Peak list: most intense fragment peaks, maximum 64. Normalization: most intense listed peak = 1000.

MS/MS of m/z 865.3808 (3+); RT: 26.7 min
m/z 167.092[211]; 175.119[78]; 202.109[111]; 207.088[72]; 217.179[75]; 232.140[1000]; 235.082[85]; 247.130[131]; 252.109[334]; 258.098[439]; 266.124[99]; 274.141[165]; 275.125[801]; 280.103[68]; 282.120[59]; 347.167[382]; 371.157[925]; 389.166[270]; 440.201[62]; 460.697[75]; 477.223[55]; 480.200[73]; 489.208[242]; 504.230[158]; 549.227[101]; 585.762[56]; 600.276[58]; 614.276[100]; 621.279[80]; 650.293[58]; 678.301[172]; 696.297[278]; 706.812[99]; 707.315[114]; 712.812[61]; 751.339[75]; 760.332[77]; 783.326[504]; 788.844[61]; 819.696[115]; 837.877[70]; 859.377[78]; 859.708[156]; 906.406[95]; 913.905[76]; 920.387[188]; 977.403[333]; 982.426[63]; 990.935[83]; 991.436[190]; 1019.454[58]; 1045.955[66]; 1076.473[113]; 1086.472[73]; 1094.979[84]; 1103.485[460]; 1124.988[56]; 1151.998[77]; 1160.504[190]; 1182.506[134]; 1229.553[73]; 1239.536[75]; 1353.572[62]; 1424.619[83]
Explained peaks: {"175.12": "y1 +R", "232.14": "y2 +G", "347.17": "y3 +D", "549.23": "y5 +SD", "696.30": "y6 +F", "783.33": "y7 +S", "977.40": "y8 +H[+57.0215]", "489.21": "y8²⁺", "1076.47": "y9 +V", "1239.54": "y10 +Y", "1353.57": "y11 +N", "1424.62": "y12 +A", "712.81": "y12²⁺", "990.94": "y16²⁺", "1103.49": "y18²⁺ +PQ", "1160.50": "y19²⁺ +N", "819.70": "y20³⁺ +H", "275.13": "b2 +HH", "389.17": "b3 +N", "614.28": "b5 +PQ", "751.34": "b6 +H", "440.20": "b7²⁺ +Q", "504.23": "b8²⁺ +Q", "585.76": "b9²⁺ +Y", "621.28": "b10²⁺ +A", "678.30": "b11²⁺ +N", "906.41": "b14²⁺ +YVH[+57.0215]", "480.20": "y8-H2O²⁺", "982.43": "y16-NH3²⁺", "1045.96": "y17-H2O²⁺", "1094.98": "y18-NH3²⁺", "1152.00": "y19-NH3²⁺", "371.16": "b3-H2O", "247.13": "a2", "859.38": "prec-H2O³⁺", "859.71": "prec-NH3³⁺", "252.11": "internal HN", "266.12": "internal QH", "282.12": "internal H[+57.0215]S", "477.22": "internal HNPQ", "991.44": "y16²⁺ 13C"}
Proposed peptide: HHNPQHQQYANYVH[+57.0215]SFSDDGR
How sure: 0.65
Other possibilities: none
Neutral mass: 2593.121 Da

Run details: Cleavage enzyme: trypsin. The instrument was Orbitrap Fusion.